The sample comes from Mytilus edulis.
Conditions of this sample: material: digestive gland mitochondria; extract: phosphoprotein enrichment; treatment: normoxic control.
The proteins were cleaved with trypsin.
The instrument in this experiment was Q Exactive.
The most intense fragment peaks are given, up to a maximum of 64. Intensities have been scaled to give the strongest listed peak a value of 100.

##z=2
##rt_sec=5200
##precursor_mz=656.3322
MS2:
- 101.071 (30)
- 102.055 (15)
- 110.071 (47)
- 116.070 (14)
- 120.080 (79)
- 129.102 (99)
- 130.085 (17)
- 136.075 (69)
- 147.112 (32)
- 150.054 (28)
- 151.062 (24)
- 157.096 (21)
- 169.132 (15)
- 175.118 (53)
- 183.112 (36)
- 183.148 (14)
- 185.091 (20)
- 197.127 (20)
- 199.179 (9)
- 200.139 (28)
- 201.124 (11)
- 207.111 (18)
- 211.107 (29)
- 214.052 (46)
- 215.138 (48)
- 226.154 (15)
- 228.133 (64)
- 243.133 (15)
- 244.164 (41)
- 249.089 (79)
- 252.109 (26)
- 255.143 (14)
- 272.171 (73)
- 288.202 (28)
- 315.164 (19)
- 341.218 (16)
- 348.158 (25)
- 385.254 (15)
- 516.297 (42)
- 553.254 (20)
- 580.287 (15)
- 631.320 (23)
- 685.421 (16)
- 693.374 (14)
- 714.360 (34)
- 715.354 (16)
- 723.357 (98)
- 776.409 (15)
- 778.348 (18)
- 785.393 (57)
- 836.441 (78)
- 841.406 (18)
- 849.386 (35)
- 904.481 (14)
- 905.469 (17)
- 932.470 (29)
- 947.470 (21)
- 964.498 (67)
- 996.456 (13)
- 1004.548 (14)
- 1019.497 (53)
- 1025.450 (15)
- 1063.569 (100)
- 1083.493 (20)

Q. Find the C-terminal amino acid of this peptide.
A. Arginine (R).

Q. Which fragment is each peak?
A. 101.071 (imm Q); 120.080 (imm F); 175.118 (y1); 185.091 (b2-CH4SO); 249.089 (b2); 341.218 (int VQL); 348.158 (b3); 553.254 (y4); 723.357 (y6); 836.441 (y7); 947.470 (y8-NH3); 964.498 (y8); 1063.569 (y9)

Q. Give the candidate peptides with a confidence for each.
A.
1. TM(ox)VQLGLC(cam)AFR (prob. 0.99)
Probably co-isolated: LNSFAM(ox)DMIPR, 2+, precursor 655.81. Ions: 228.133 (b2); 272.171 (y2); 315.164 (b3); 385.254 (y3); 516.297 (y4); 631.320 (y5); 996.456 (y8); 1083.493 (y9)